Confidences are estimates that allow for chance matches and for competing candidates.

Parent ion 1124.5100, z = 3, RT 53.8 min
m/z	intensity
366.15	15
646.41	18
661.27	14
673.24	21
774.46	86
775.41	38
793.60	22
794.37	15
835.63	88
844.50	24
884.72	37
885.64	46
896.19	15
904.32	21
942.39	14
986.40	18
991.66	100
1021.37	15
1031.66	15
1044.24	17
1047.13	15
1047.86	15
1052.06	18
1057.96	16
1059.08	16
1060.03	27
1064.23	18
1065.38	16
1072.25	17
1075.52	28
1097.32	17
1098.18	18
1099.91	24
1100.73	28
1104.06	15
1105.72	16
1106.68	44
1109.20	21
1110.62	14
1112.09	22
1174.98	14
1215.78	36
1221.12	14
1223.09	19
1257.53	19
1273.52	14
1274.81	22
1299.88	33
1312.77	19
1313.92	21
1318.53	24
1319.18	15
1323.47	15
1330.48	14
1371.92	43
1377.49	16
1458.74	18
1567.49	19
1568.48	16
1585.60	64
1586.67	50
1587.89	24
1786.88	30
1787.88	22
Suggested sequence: [+304.2071]-LENLPDTQDQQTVDVNS[+79.9663]VSEENENNR (prob. 0.60) / [+304.2071]-LENLPDTQDQQTVDVNSVS[+79.9663]EENENNR (prob. 0.35)
Source protein: STE20-like serine/threonine-protein kinase (Slk, O54988); Position in protein: 428-453; Neutral mass: 3370.508 Da
Ion assignments (top candidate): 646.41: y5, 661.27: b3, 774.46: b4, 793.60: y13 2+, 844.50: y15-H3PO4 2+ or b12 2+, 904.32: y7, 986.40: b6, 991.66: y8, 1021.37: y17 2+, 1057.96: b16 2+, 1215.78: b8, 1257.53: y10, 1273.52: y11-H3PO4, 1299.88: y22 2+, 1312.77: b9-H2O, 1371.92: b22-H3PO4 2+, 1458.74: b10, 1585.60: y13, 1586.67: y13 isotope, 1786.88: b13, 1787.88: b13 isotope

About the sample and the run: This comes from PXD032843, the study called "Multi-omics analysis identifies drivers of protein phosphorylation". The sample material stems from Mus musculus. Recorded for this sample: strain: Collaborative Cross strains (mixed in multiplex); material: kidney; treatment: fasted 6 hours; extract: Fe-NTA phosphopeptide enrichment; multiplexed samples: male and female mice of 58 Collaborative Cross strains plus pooled reference. Protease for the digest: trypsin. Peptide fragmentation: CID. Fragments were measured at unit resolution, so match them within 0.5 m/z.